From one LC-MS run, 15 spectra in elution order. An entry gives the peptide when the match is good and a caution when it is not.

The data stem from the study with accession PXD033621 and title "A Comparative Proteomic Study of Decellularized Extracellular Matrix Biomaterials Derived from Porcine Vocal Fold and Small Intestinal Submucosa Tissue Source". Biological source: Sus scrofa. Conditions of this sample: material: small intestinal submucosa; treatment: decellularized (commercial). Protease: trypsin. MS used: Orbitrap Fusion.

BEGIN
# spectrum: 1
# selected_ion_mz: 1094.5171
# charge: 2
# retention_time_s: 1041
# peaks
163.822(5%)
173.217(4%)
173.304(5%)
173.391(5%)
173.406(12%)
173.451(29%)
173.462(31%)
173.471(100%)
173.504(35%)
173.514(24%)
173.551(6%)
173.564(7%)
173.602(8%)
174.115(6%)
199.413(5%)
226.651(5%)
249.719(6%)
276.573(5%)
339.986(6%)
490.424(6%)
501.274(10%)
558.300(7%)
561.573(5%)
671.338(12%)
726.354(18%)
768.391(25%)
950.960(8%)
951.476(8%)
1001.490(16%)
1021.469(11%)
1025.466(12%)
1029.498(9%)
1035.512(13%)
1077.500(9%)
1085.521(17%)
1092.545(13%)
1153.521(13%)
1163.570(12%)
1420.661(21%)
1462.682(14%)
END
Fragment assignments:
y5	501.274
y7	671.338
y8	768.391
y11	1035.512
y12	1092.545
y13	1163.570
y16	1462.682
y21++	950.960
y22++	1001.490
b8	726.354
b11	1025.466
b13	1153.521
b16	1420.661
b23++	1021.469
precursor-H2O++	1085.521
Proposed sequence: GETGPAGRP[Oxidation]GEAGPP[Oxidation]GPP[Oxidation]GPAGEK (0.35)

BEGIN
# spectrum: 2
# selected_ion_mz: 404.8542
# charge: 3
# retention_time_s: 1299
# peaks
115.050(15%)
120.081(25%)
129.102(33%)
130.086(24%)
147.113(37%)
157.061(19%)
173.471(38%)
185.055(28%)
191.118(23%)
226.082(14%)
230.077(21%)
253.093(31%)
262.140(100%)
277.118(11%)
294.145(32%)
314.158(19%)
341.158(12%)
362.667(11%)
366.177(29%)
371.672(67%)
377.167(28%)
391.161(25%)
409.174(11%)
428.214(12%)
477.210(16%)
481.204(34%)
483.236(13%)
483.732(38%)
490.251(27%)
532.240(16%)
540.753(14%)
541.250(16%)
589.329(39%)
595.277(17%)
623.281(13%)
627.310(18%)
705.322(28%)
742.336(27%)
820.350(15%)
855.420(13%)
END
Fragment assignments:
y1	147.113
y2	262.140
y3	377.167
y4	490.251
y5	627.310
y5++	314.158
y6	742.336
y6++	371.672
y7	855.420
y7++	428.214
b2	230.077
y1-H2O	129.102
y1-NH3	130.086
y6-H2O++	362.667
y8-H2O++	483.236
y8-NH3++	483.732
y9-H2O++	540.753
internal DH	253.093
internal IDH	366.177
internal DHID	481.204
y9-H2O++ M+1	541.250
Proposed sequence: NN[Deamidated]QIDHIDDK (0.60) or N[Deamidated]NQIDHIDDK (0.40)

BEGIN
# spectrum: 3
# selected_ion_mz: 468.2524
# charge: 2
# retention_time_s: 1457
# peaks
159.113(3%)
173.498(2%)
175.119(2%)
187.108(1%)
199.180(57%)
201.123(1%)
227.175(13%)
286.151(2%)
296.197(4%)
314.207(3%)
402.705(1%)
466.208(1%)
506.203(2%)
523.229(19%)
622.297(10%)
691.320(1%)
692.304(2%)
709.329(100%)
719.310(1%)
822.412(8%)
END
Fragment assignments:
y1	175.119
y3	466.208
y4	523.229
y5	622.297
y6	709.329
y7	822.412
b2	227.175
b3	314.207
y2-NH3	286.151
y4-NH3	506.203
y6-H2O	691.320
y6-NH3	692.304
y7-H2O++	402.705
b3-H2O	296.197
a2	199.180
internal SV-CO	159.113
internal SV	187.108
internal IS	201.123
Proposed sequence: IISVGM[Dioxidation]QR (0.90)

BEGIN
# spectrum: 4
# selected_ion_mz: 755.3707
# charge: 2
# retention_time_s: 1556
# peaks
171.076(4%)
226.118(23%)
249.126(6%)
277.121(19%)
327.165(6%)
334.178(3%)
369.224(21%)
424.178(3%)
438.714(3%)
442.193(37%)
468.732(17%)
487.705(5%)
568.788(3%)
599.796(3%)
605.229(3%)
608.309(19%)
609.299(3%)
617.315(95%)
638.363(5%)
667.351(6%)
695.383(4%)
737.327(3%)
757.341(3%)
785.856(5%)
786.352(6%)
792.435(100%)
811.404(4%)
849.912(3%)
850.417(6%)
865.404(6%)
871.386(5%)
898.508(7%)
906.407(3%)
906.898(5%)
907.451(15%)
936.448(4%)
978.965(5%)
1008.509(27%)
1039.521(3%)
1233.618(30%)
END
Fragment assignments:
y3	369.224
y6	638.363
y7	695.383
y8	792.435
y10	1008.509
y11++	568.788
y12	1233.618
y12++	617.315
b2	277.121
y12-H2O++	608.309
a2	249.126
internal PQ	226.118
internal PQT	327.165
internal PQTD	442.193
Proposed sequence: IM[Dioxidation]PQTDPGPATPPR (0.85)

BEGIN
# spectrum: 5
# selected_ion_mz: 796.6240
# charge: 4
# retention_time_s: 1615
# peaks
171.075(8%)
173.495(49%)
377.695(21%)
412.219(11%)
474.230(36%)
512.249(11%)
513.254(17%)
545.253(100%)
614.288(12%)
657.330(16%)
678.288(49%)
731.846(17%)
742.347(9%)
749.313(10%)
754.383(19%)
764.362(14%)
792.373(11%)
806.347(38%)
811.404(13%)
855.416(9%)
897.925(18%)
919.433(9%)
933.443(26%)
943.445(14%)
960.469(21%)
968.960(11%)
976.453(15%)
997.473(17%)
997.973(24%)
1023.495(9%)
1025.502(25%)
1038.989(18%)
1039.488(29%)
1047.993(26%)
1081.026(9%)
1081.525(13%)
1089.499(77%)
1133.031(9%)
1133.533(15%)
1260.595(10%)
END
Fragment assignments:
y4	474.230
y6	678.288
y7	806.347
y8	919.433
y9	976.453
y10	1089.499
y10++	545.253
b16	1260.595
b19++	764.362
b22++	897.925
b23++	933.443
b24++	968.960
b25++	997.473
b26++	1047.993
b28++	1133.031
y6-CH4SO	614.288
y7-CH4SO	742.347
y10-CH4SO	1025.502
y10-CH4SO++	513.254
b26-H2O++	1038.989
b26-NH3++	1039.488
precursor-NH3++++	792.373
internal P[Oxidation]G	171.075
internal P[Oxidation]GLQ	412.219
b25++ M+1	997.973
b28++ M+1	1133.533
Proposed sequence: GGAGPP[Oxidation]GPEGGKGPAGPP[Oxidation]GPP[Oxidation]GAAGTP[Oxidation]GLQGM[Oxidation]P[Oxidation]GER (0.35)

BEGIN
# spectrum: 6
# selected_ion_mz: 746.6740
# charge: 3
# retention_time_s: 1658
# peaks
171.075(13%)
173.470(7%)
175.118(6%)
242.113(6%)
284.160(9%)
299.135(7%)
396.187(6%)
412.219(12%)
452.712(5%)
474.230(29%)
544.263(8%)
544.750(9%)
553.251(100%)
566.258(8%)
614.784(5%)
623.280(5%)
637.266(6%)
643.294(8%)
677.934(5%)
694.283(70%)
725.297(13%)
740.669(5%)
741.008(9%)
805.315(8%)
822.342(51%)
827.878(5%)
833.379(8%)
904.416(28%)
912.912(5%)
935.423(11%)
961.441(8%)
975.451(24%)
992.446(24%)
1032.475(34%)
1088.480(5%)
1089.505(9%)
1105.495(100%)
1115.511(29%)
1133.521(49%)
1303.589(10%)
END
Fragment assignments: -
Proposed sequence: unknown

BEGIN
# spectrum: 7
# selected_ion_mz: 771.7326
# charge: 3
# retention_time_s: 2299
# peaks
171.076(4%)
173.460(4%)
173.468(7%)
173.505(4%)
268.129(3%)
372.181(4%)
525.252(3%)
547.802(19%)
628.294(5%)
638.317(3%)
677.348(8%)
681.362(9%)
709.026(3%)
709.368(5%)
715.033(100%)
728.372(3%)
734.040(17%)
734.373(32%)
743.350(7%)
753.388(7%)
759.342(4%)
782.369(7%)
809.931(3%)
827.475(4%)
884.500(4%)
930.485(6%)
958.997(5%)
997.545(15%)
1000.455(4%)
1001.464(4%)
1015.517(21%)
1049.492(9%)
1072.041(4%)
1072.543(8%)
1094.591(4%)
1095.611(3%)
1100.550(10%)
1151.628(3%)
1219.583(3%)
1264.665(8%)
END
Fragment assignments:
y8	827.475
y9	884.500
y10	997.545
y11	1094.591
y11++	547.802
y12	1151.628
y13	1264.665
y14++	681.362
y16++	753.388
y17++	809.931
y20++	930.485
y21++	958.997
y22++	1015.517
y22+++	677.348
y23++	1072.041
y23+++	715.033
y24++	1100.550
y24+++	734.040
b7	638.317
b14	1219.583
internal P[Oxidation]GP	268.129
y24+++ M+1	734.373
y23++ M+1	1072.543
Proposed sequence: IGP[Oxidation]P[Oxidation]GPSGISGPP[Oxidation]GPP[Oxidation]GPAGKEGLR (0.90)

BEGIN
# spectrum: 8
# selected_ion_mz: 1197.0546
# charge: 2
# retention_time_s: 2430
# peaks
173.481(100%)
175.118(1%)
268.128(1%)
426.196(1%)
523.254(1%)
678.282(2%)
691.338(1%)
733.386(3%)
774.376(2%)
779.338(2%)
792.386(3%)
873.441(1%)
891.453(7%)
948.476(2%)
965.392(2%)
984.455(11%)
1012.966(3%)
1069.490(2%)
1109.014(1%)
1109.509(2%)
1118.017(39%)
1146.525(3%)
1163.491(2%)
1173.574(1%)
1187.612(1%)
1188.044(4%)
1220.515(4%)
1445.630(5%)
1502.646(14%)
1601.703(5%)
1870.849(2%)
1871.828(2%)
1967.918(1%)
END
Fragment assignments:
y1	175.118
y6	678.282
y7	779.338
y9	965.392
y11	1163.491
y12	1220.515
y14	1445.630
y15	1502.646
y16	1601.703
y19	1870.849
y20	1967.918
y20++	984.455
y21++	1012.966
y22++	1069.490
y23++	1118.017
y24++	1146.525
b5	426.196
b6	523.254
b9	792.386
b10	891.453
b11	948.476
b13	1173.574
y23-H2O++	1109.014
y23-NH3++	1109.509
b9-H2O	774.376
b10-H2O	873.441
precursor-H2O++	1188.044
internal GPP[Oxidation]	268.128
Proposed sequence: TGPP[Oxidation]GPP[Oxidation]GVVGPQGPTGETGP[Oxidation]M[Oxidation]GER (0.75)

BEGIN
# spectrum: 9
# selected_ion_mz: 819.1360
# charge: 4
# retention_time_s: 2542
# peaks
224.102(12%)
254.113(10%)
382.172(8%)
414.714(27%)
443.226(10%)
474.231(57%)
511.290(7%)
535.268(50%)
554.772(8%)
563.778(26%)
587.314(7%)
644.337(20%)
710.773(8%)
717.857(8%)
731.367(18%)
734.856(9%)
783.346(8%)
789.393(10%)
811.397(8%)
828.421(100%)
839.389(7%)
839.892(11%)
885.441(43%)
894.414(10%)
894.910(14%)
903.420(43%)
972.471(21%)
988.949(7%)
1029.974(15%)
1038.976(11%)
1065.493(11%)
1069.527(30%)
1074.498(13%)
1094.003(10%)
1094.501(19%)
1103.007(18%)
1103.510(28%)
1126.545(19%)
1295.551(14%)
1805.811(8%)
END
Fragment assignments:
y4	474.231
y5	587.314
y6	644.337
y7	731.367
y8	828.421
y8++	414.714
y9	885.441
y9++	443.226
y10	972.471
y11	1069.527
y11++	535.268
y12	1126.545
y12++	563.778
y16++	734.856
b14	1295.551
b18++	839.389
b20++	903.420
b23++	1038.976
b24++	1074.498
b25++	1103.007
y8-NH3	811.397
y12-H2O++	554.772
b3-H2O	224.102
b20-H2O++	894.414
b20-NH3++	894.910
b23-H2O++	1029.974
b24-H2O++	1065.493
b25-H2O++	1094.003
b25-NH3++	1094.501
internal P[Oxidation]GVLGA	511.290
b18++ M+1	839.892
b25++ M+1	1103.510
Proposed sequence: GPSGP[Oxidation]P[Oxidation]GP[Oxidation]DGNKGEP[Oxidation]GVLGAP[Oxidation]GTAGPSGPSGLP[Oxidation]GER (0.25) or GP[Oxidation]SGP[Oxidation]P[Oxidation]GPDGNKGEP[Oxidation]GVLGAP[Oxidation]GTAGPSGPSGLP[Oxidation]GER (0.05) or GP[Oxidation]SGPP[Oxidation]GP[Oxidation]DGNKGEP[Oxidation]GVLGAP[Oxidation]GTAGPSGPSGLP[Oxidation]GER (0.05)

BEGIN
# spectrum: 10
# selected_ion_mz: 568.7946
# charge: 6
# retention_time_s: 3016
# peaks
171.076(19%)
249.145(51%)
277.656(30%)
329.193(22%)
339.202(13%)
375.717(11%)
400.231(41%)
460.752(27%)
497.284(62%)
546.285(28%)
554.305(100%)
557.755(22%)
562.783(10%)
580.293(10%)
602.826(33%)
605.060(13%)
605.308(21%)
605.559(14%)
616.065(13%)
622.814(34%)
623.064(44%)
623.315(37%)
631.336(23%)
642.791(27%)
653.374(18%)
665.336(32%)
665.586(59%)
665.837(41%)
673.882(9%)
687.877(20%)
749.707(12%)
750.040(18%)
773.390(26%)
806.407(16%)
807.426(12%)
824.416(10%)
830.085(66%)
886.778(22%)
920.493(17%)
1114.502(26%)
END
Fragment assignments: -
Proposed sequence: no reliable match

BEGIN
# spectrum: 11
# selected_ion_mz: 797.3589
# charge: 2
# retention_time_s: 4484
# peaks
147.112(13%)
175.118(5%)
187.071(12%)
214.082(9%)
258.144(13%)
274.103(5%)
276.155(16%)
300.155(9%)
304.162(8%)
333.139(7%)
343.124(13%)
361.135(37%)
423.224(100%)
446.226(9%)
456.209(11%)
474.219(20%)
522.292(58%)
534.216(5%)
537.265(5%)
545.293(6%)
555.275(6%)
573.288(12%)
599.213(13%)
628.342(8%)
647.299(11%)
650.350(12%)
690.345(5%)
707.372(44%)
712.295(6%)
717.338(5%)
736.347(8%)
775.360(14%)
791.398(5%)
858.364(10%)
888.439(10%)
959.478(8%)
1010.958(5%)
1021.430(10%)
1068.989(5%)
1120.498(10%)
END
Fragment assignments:
y1	147.112
y2	276.155
y3	423.224
y4	522.292
y5	650.350
y6	707.372
y7	858.364
y8	1021.430
y9	1120.498
b4	361.135
b5	474.219
b6	573.288
b7	736.347
y2-H2O	258.144
y6-NH3	690.345
b3-H2O	214.082
b4-H2O	343.124
b5-H2O	456.209
b6-H2O	555.275
a4	333.139
a5	446.226
a6	545.293
internal GE	187.071
internal SGE	274.103
internal GEI	300.155
Proposed sequence: SSGEIVYC[Trioxidation]GQVFEK (0.90)

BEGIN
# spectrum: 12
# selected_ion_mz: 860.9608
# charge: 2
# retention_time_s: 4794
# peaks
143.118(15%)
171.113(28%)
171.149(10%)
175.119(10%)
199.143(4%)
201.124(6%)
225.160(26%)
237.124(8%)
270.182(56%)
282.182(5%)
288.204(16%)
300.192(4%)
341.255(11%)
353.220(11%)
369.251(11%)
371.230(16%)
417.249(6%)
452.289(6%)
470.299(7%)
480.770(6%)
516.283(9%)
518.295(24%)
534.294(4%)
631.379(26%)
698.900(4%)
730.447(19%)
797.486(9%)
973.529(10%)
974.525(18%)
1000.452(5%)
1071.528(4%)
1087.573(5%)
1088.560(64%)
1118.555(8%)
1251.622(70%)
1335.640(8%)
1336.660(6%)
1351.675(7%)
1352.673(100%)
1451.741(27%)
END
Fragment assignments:
y1	175.119
y2	288.204
y3	417.249
y4	518.295
y5	631.379
y6	730.447
y8	974.525
y9	1088.560
y10	1251.622
y11	1352.673
y12	1451.741
b2	171.113
b3	270.182
b4	369.251
b5	470.299
y9-NH3	1071.528
y11-NH3	1335.640
b5-H2O	452.289
a2	143.118
a4	341.255
internal VV-CO	171.149
internal VV	199.143
internal VT	201.124
internal VVT-H2O	282.182
internal VVT	300.192
internal AVVT	371.230
Proposed sequence: VAVVTYNN[Deamidated]EVITEIR (0.65) or VAVVTYN[Deamidated]NEVITEIR (0.30)

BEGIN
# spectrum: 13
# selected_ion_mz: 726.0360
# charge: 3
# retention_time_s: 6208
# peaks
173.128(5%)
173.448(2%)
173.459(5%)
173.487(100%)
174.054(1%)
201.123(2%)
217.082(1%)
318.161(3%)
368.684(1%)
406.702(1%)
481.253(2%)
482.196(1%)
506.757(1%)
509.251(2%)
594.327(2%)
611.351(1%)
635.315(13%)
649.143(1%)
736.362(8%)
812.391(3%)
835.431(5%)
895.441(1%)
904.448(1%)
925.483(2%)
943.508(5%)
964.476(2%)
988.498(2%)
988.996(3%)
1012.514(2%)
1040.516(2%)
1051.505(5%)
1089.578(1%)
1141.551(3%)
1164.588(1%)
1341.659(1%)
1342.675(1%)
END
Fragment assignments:
y5	635.315
y5++	318.161
y6	736.362
y6++	368.684
y7	835.431
y8	964.476
y9	1051.505
y10	1164.588
y15++	904.448
y17++	988.498
b2	201.123
b9	1012.514
b12	1341.659
y15-H2O++	895.441
a2	173.128
internal PAPTNL	594.327
y17++ M+1	988.996
Proposed sequence: TVPAPTNLW[Dioxidation]ISEVTPESFR (0.35)

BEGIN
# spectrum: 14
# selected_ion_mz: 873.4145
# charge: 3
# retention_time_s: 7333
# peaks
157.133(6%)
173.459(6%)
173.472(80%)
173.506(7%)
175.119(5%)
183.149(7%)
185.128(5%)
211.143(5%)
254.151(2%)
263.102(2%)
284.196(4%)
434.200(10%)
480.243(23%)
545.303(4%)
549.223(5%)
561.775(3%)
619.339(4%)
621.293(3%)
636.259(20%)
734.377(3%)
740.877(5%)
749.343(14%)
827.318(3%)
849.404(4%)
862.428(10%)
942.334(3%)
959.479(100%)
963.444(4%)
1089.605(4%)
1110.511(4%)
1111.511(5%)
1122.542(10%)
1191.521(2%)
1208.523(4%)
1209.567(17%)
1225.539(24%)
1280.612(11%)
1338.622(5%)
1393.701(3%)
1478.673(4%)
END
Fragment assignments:
y1	175.119
y4	434.200
y5	549.223
y6	636.259
y7	749.343
y8	862.428
y9	959.479
y9++	480.243
y10	1122.542
y10++	561.775
y11	1209.567
y12	1280.612
y13	1393.701
b2	185.128
b3	284.196
b6	621.293
b7	734.377
b8	849.404
b9	963.444
b10	1110.511
b11	1225.539
b12	1338.622
b11-NH3	1208.523
b14-H2O	1478.673
a2	157.133
internal PL-CO	183.149
internal PL	211.143
internal FD	263.102
b10 M+1	1111.511
Proposed sequence: ALVSSM[Dioxidation]LDNFDIASYPLISDSGDR (0.85)

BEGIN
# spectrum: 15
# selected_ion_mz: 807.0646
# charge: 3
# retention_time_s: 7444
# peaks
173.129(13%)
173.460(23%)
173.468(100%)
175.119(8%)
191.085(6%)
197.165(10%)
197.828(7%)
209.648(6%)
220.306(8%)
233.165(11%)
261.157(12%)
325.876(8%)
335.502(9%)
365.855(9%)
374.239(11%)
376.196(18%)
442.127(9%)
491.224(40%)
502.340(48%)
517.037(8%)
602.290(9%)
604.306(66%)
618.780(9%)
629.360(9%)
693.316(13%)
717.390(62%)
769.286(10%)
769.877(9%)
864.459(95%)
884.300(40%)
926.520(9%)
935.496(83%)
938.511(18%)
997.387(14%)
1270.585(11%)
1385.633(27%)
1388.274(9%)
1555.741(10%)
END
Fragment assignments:
y1	175.119
y3	376.196
y4	491.224
y5	604.306
y6	717.390
y7	864.459
y8	935.496
b4	502.340
b11	1385.633
b11++	693.316
b13	1555.741
Proposed sequence: KIFLP[Oxidation]EDTYM[Oxidation]DVAFLLDNSR (0.70)